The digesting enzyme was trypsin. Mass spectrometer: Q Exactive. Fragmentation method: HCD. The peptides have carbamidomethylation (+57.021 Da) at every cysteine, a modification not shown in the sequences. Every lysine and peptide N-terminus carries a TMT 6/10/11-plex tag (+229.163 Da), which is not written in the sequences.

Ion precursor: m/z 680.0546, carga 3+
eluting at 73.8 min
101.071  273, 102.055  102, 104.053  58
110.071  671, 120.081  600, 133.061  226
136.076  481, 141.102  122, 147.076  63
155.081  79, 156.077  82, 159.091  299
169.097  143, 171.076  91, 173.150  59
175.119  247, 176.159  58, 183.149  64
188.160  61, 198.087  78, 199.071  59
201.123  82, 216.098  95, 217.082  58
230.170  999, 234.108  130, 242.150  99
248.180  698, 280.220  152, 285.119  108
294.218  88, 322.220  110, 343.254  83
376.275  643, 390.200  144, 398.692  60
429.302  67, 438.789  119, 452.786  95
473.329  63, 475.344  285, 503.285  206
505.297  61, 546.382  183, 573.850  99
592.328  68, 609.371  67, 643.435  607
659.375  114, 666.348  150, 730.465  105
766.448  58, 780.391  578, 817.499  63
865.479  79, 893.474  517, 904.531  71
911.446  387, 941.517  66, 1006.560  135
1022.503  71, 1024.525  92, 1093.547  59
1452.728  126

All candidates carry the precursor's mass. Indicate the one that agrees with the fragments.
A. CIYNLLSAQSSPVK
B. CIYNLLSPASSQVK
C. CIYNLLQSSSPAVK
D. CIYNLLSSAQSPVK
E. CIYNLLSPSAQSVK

Selected: C, CIYNLLQSSSPAVK.

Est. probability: 0.99
Annotated peaks: {"imm(Q)": 101.071, "imm(Y)": 136.076, "cleaved tag": 230.170, "y4 2+": 322.220, "y1": 376.275, "b1": 390.200, "y2": 475.344, "b2": 503.285, "y3": 546.382, "y4": 643.435, "b3": 666.348, "y5": 730.465, "b4": 780.391, "y6": 817.499, "a5": 865.479, "b5": 893.474, "y7": 904.531, "b6": 1006.560}